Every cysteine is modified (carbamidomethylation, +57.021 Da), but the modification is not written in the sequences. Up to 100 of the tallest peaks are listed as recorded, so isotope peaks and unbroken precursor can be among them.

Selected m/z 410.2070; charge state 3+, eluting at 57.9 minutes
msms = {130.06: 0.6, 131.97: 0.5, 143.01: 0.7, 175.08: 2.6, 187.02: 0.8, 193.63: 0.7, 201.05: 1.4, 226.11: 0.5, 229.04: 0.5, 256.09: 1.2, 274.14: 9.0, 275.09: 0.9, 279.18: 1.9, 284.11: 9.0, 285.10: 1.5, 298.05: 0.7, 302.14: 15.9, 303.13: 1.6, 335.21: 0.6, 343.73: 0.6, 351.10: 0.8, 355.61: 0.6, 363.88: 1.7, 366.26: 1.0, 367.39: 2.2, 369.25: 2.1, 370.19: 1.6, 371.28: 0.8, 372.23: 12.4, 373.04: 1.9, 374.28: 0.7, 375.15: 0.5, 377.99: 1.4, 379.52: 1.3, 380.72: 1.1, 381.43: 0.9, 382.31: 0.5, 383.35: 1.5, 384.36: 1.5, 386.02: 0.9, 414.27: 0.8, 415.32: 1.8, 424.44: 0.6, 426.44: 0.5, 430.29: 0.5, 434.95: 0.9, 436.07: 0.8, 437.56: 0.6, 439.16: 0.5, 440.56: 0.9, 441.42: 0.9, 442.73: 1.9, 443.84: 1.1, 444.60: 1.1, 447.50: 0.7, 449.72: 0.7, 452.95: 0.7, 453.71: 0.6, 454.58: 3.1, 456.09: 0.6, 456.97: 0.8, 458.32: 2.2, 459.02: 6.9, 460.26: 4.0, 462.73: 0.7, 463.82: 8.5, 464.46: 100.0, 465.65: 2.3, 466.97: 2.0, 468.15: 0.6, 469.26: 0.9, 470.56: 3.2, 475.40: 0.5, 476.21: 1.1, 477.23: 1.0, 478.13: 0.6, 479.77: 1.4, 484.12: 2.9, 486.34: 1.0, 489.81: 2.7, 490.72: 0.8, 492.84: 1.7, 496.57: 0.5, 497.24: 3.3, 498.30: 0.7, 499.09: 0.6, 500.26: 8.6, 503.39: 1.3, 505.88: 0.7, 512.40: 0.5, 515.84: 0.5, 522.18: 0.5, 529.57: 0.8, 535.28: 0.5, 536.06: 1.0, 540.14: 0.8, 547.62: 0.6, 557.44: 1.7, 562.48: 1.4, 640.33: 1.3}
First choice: DWLAGERPER
Confidence: almost certain
Modifications: none; Monoisotopic mass: 1227.5996 Da; Precursor error: -0.4 ppm; Explained intensity: 54%; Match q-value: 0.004; Protein match: Fatty acid synthase subunit beta (fas1, Q9UUG0); Position in protein: 215-224; Taxon: Schizosaccharomyces pombe; Measured neutral mass: 1227.599 Da; Stretches of unproven order: D1-W2, L3-E9
Peak identities: y1 = 175.08; a2 = 274.14; b2-H2O = 284.11; b2 = 302.14; y6 2+ or y9 3+ = 372.23; a4 = 458.32; y8 2+ = 464.46

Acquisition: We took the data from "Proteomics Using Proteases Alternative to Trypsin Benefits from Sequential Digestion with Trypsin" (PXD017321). Source species: Schizosaccharomyces pombe OY26. Experimental condition: strain: oy26; material: whole cell lysate; extract: in-gel digest with AspN. Digested with Asp-N. The measurements used LTQ Orbitrap Elite as the mass spectrometer and CID for fragmentation. Fragment tolerance: 0.5 m/z.